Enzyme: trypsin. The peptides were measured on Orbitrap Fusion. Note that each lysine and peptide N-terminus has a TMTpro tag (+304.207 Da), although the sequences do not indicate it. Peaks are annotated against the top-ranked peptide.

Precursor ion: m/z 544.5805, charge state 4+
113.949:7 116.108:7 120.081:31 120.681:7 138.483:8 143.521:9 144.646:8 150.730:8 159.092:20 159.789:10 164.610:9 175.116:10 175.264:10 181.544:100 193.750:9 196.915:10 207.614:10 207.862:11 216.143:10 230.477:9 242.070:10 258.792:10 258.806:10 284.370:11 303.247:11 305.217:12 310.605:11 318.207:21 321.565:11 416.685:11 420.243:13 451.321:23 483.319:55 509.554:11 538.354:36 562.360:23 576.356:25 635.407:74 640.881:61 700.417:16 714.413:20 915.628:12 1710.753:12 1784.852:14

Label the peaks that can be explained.
y1 at 451.321; y2 at 538.354; y3 at 635.407; y3(2+) at 318.207; b1 at 420.243; b3(2+) at 483.319; b4(2+) at 576.356; b5(2+) at 640.881; b6(2+) at 714.413; imm(F) at 120.081; imm(W) at 159.092; tag ion at 305.217

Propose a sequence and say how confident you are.
DIKWEFIPSK
How sure: almost certain

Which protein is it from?
V-type proton ATPase catalytic subunit A (Atp6v1a, P50516), residues 130 to 139.

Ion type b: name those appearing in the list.
b1, b3, b4, b5 and b6.

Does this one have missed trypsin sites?
Missed sites: 1, after K3.

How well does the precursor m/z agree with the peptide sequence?
From the calculated m/z, 544.5803, an error of +0.4 ppm follows.